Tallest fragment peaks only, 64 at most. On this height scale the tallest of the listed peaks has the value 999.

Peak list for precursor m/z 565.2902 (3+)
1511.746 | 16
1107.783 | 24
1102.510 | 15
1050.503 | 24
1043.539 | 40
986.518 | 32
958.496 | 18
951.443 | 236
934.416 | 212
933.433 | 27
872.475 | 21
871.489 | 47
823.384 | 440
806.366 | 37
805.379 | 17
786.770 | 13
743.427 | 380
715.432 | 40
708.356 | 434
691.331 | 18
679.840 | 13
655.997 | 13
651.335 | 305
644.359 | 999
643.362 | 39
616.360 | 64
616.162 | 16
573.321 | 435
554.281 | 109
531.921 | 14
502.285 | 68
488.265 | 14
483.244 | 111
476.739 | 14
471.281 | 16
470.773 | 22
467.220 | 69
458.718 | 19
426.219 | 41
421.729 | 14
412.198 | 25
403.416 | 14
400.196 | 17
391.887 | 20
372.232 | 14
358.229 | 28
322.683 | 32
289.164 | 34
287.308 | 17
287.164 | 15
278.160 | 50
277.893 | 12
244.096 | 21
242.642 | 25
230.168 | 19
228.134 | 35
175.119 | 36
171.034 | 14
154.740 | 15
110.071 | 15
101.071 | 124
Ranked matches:
1. (+229.16)-QGSAAVQN(+0.98)GPAGHNR: 99%
Matched intensity: 86% | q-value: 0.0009 | Source protein: Raftlin (Rftn1, Q6A0D4) | Organism: Mus musculus | Neutral mass: 1692.849 Da | Order not shown by the fragments: G2-S3
Peak assignments: 175.12: y(1) | 289.16: y(2) | 426.22: y(3) | 483.24: y(4) | 554.28: y(5) | 651.34: y(6) | 708.36: y(7) | 823.38: y(8) | 412.20: y(8)^2 | 951.44: y(9) | 1050.50: y(10) | 358.23: b(1) | 502.29: b(3) | 573.32: b(4) | 644.36: b(5) | 743.43: b(6) | 871.49: b(7) | 986.52: b(8) | 1043.54: b(9) | 691.33: y(7)-NH3 | 806.37: y(8)-NH3 | 934.42: y(9)-NH3 | 616.36: a(5) | 715.43: a(6) | 228.13: internal-VQ | 101.07: imm Q | 110.07: imm H

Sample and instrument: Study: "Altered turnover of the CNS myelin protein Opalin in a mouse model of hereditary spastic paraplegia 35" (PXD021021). Sample from Mus musculus. Digestion: trypsin. MS instrument: LTQ Orbitrap Velos. Processing: isotope clusters collapsed and converted to charge 1; other peaks left as measured.